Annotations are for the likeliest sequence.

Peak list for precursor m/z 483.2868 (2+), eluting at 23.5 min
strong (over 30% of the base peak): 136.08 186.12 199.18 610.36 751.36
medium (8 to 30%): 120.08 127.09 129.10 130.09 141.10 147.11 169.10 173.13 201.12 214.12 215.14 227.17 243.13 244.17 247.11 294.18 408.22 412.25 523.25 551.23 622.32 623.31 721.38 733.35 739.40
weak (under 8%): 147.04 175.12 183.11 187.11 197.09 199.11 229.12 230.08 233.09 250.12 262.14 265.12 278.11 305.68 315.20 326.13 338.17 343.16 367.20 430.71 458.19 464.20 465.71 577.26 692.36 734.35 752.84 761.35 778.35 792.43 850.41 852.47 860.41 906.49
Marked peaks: y1-H2O+ 129.10; y1-NH3+ 130.09; y1+ 147.11; a2+ 199.18; b2+ 227.17; y2+ 244.17; y6++ 305.68; y3+ 315.20; int PTPA 367.20; y4+ 412.25; y6+ 610.36; y7-H2O+ 721.38; y7+ 739.40
ID: LLEPTPAPK
Probability: 99%
Elemental formula: C45H76N10O13
Mass error: -0.3 ppm
Cleavages seen: 6 of 8
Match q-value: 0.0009
Species: Caenorhabditis elegans
Precursor neutral mass: 964.559 Da
Stretches of unproven order: P4-T5

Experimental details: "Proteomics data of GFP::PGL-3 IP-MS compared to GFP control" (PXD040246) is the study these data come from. The biological material was derived from Caenorhabditis elegans. Sample details: material: embryos; treatment: heat stress (26 °C); extract: GFP-Trap immunoprecipitation. The digesting enzyme was trypsin. For these measurements the instrument was Orbitrap Exploris 480 and fragmentation was done by HCD.